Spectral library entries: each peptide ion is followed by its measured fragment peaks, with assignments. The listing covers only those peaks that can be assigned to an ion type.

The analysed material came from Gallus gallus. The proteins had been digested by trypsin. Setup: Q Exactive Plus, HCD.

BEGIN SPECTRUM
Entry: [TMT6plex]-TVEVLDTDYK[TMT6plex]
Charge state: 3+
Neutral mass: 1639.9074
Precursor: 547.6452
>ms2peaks
102.055:40 imm. E,
136.075:246 imm. Y,
189.086:63 internal DT-CO,
199.071:68 internal DT-H2O,
201.122:29 internal VE-CO,
217.081:68 internal DT,
229.118:68 internal VE,
230.170:365 whole tag,
331.218:98 b1+,
376.275:615 y1+,
402.291:39 a2+,
430.285:147 b2+,
531.331:101 a3+,
539.337:672 y2+,
559.327:999 b3+,
630.405:101 a4+,
654.365:253 y3+,
658.395:749 b4+,
755.414:113 y4+,
771.475:115 b5+,
852.428:114 y5-H2O+,
870.431:89 y5+,
886.507:152 b6+
END SPECTRUM
Conf.: 0.99

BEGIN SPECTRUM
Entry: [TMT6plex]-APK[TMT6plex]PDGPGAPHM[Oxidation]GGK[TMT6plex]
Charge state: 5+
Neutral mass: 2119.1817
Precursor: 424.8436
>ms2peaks
110.071:169 imm. H,
155.081:34 internal GP,
185.092:31 internal PD-CO,
207.123:72 internal PH-CO,
213.086:144 internal PD,
226.118:28 internal PGA,
230.170:371 whole tag,
235.118:231 internal PH,
270.108:70 internal PDG,
273.212:63 a1+,
301.207:222 b1+,
319.180:21 y4++,
355.710:143 y5-CH4SO++,
363.176:26 internal GAPH,
366.196:48 y9+++,
376.275:73 y1+,
378.262:999 b3++,
382.153:22 internal PHM[Oxidation],
387.709:158 y5++,
404.236:141 y6-CH4SO++,
415.286:32 y2-H2O+,
433.296:49 y2+,
436.236:311 y6++,
468.266:111 y8-CH4SO++,
471.753:26 y7++,
484.301:311 b5++,
490.318:274 y3+,
500.264:110 y8++,
503.807:60 b6-H2O++,
512.812:348 b6++,
516.789:57 y9-CH4SO++,
545.302:35 y10-CH4SO++,
548.791:38 y9++,
573.355:253 y4-CH4SO+,
577.302:31 y10++,
580.845:68 b8-H2O++,
589.847:33 b8++,
637.351:111 y4+,
710.415:39 y5-CH4SO+,
774.408:22 y5+
END SPECTRUM
Conf.: 0.99